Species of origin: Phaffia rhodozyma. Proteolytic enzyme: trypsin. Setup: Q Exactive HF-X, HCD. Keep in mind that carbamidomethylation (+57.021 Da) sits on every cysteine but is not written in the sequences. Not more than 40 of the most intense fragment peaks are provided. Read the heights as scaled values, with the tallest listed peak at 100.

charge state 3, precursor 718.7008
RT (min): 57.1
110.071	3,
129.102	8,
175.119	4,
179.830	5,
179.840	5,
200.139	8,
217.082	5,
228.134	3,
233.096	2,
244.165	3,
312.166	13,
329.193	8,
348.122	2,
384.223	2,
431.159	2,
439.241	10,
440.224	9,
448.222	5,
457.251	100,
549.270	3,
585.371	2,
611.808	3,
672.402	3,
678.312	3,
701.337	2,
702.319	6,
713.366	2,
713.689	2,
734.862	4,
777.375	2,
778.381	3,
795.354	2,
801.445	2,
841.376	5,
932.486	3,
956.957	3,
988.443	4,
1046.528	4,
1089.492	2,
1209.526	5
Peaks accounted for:
* 175.119 = y1
* 585.371 = y5
* 672.402 = y6
* 801.445 = y7
* 932.486 = y8
* 1046.528 = y9
* 734.862 = y13++
* 778.381 = y14++
* 956.957 = y17++
* 611.808 = b11++
* 110.071 = imm H
Best match: KLEDISPSTHNMESPIVTR 0.90
Modified residues: none
Elemental formula: C91H152N26O32S
Calculated monoisotopic mass: 2153.0787 Da
Precursor mass error: +0.9 ppm
Neutral mass: 2153.081 Da
Probably co-isolated: TDMTFYETPM[Oxidation]GK, 2+, precursor 718.81. Ions: b2 217.082, b3 348.122, y4 448.222, y5 549.270, y6 678.312, y7 841.376, y8 988.443, y9 1089.492